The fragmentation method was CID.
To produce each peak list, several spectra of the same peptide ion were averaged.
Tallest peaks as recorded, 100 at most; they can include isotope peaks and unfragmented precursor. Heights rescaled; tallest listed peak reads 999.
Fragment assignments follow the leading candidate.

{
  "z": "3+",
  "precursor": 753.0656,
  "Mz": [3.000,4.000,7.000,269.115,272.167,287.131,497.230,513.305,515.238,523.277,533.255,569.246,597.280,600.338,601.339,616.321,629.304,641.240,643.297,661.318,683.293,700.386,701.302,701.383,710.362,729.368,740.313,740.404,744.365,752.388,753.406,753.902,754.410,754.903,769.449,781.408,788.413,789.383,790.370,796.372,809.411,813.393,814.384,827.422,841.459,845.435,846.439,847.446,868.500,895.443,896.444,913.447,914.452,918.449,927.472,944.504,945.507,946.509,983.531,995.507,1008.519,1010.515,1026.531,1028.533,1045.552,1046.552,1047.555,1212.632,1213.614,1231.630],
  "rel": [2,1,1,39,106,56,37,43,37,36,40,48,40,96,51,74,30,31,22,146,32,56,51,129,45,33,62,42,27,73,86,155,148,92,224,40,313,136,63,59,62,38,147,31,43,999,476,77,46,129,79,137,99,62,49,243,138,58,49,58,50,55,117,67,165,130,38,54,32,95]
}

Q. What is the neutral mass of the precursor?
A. Applying (m/z − 1.00728) × 3 yields 2256.175 Da.

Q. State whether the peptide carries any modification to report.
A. No, none to report.

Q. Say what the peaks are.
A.
y2	272.167
b3	287.131
b5-H2O	497.230
y4	513.305
b5	515.238
y10^2	523.277
b6-NH3	569.246
y5	600.338
y5 iso1	601.339
y11^2	616.321
b7-H2O	683.293
b7	701.302
y6	701.383
y7	788.413
b8-H2O	796.372
b8	814.384
y8-H2O	827.422
y8	845.435
y8 iso1	846.439
y8 iso2	847.446
b9-H2O	895.443
b9-H2O iso1	896.444
b9	913.447
b9 iso1	914.452
y9-NH3	927.472
y9	944.504
y9 iso1	945.507
y9 iso2	946.509
b10-H2O	1008.519
b10	1026.531
y10-NH3	1028.533
y10	1045.552
y10 iso1	1046.552
y10 iso2	1047.555
y11-H2O	1213.614
y11	1231.630

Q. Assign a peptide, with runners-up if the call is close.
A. GQTLDADLVLWTVGSTSQIPR
Estimated confidence: very high

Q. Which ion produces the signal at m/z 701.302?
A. The annotation at m/z 701.302 is b7, which stands for the first 7 residues (GQTLDAD), charge 1+.

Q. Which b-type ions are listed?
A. b3, b5, b7, b8, b9 and b10.

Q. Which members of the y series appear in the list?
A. y2, y4, y5, y6, y7, y8, y9, y10 and y11.

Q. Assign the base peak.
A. m/z 845.435 is y8: the last 8 residues (GSTSQIPR), charge 1+.